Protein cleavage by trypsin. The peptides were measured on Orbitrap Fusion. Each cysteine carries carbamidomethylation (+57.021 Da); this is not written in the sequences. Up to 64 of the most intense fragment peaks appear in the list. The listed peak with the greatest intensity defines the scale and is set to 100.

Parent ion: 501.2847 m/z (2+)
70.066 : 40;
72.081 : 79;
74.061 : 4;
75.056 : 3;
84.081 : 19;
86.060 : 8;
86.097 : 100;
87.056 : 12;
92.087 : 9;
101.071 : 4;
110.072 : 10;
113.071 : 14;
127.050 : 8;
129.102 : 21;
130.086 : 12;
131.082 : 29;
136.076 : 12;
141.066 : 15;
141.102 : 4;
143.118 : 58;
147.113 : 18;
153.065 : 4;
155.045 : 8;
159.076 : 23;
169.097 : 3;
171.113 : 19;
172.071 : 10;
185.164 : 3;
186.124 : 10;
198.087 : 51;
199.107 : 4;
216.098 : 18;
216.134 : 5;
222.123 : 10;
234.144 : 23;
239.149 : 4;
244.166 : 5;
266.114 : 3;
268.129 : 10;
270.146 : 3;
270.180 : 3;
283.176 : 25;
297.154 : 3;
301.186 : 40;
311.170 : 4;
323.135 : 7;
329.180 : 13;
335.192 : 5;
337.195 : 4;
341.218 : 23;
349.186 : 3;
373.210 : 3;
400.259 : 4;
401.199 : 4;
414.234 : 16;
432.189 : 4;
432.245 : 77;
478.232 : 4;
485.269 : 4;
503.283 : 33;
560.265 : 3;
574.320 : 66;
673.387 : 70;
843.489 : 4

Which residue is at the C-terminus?
Residue: lysine (K).

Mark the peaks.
{"86.097": "imm(L/I)", "72.081": "imm(V)", "432.245": "y4", "673.387": "y7", "574.320": "y6", "143.118": "int GI-CO", "198.087": "b3-H2O", "301.186": "a4", "70.066": "imm(P)", "503.283": "y5", "131.082": "a2", "234.144": "y2", "159.076": "b2", "341.218": "int GIVA", "129.102": "y1-H2O", "84.081": "imm(K-NH3)", "171.113": "int GI", "147.113": "y1", "216.098": "b3", "414.234": "y4-H2O", "141.066": "b2-H2O", "329.180": "b4", "130.086": "y1-NH3", "216.134": "y2-H2O", "335.192": "y3", "74.061": "imm(T)", "199.107": "int PT", "311.170": "b4-H2O", "141.102": "int AP-CO", "485.269": "y5-H2O", "337.195": "y7^2", "843.489": "y9", "270.180": "int GIV", "169.097": "int AP", "270.146": "int APT"}

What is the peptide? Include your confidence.
GTGIVAAPTSK
Posterior probability: 99%

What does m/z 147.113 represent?
The ion y1 gives the peak at m/z 147.113; it corresponds to the last residue (K), charge 1+.

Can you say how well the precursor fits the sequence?
The theoretical m/z is 501.2849, which gives an error of -0.5 ppm.

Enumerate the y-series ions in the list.
y1, y2, y3, y4, y5, y6, y7 and y9.